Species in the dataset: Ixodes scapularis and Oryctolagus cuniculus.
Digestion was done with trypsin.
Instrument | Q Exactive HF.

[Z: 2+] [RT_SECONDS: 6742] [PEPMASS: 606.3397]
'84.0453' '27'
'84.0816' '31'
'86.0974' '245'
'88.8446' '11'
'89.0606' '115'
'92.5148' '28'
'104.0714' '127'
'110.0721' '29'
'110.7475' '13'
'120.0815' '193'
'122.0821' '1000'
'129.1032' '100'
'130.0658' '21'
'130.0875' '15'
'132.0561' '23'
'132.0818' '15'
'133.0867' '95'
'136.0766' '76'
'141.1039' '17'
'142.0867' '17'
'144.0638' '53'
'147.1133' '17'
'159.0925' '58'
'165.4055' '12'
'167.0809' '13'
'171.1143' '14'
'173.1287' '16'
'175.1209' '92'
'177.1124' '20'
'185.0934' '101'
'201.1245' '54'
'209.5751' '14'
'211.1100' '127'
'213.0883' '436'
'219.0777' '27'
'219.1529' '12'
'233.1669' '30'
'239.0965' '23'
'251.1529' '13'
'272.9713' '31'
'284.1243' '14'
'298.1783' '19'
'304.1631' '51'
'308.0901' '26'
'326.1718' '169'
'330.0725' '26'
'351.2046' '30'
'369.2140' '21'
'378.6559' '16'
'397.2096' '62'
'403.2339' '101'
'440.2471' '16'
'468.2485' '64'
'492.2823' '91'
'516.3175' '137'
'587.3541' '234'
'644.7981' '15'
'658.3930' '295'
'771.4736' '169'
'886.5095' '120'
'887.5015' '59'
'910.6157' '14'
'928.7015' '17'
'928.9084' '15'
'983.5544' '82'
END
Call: (ac)-SVPDLAALVER
Reliability: 99%
Other contenders: none in contention
PTMs: acetylation on the N-terminus
Formula: C53H90N14O18
Bonds covered: 9 of 10
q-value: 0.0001
Species: Ixodes scapularis
Fragment matches:
84.0453	imm. E-H2O
86.0974	imm. L/I
175.1209	y1+
201.1245	a2+
211.1100	b2-H2O+
298.1783	a3+
304.1631	y2+
326.1718	b3+
397.2096	internal PDLA
403.2339	y3+
468.2485	internal PDLAA
492.2823	y9++
516.3175	y4+
587.3541	y5+
658.3930	y6+
771.4736	y7+
886.5095	y8+
983.5544	y9+